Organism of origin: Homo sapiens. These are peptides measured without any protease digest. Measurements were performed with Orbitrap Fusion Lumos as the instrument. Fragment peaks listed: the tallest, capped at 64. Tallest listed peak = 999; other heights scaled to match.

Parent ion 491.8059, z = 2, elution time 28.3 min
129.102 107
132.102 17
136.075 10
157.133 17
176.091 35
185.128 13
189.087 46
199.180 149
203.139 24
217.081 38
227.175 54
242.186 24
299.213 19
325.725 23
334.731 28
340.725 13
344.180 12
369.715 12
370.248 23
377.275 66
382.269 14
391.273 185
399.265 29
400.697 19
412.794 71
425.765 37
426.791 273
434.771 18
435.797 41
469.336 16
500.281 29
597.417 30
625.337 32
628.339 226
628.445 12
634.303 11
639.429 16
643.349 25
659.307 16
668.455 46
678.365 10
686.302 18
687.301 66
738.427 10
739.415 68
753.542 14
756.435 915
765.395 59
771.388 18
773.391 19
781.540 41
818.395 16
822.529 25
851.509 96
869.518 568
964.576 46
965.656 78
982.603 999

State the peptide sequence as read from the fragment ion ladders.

With m/z 491.8059 and charge 2+, the precursor has a neutral mass of 981.597 Da.

y ladder, read from the C-terminal end, beginning with water plus a proton (19.018):
y1 132.102: +113.084 = L/I
y3 344.180: +212.078 = a gap that could be D + P
y4 500.281: +156.101 = R
y5 628.339: +128.058 = Q
y6 756.435: +128.096 = K
y7 869.518: +113.083 = L/I
Interval from the last y ion to the full peptide (MH+): 113.09 = L/I

b series (read from the N-terminus; start 1.007, a proton):
b2 227.175: +226.168 = a mass that would fit L/I + L/I
b? 639.429: +412.254 = residues left unassigned
b? 851.509: +212.080 = a gap that could be D + P
From the end of the b ladder to the whole peptide (MH+, less water): 113.08 = L/I

Together the steps give LLKQR[212.080]L, with each open stretch written as its mass. Each L may be isoleucine.

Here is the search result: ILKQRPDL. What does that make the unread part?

212.080: PD, 212.080 by calculation
Its calculated mass is 981.597 Da, and the precursor gives 981.597.

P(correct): 0.99
What each peak is:
- 132.102: y1
- 344.180: y3
- 500.281: y4
- 628.339: y5
- 756.435: y6
- 869.518: y7
- 227.175: b2
- 639.429: b5
- 851.509: b7
- 738.427: y6-H2O
- 739.415: y6-NH3
- 369.715: y6-H2O^2+
- 199.180: a2
- 982.603: prec
- 242.186: int LK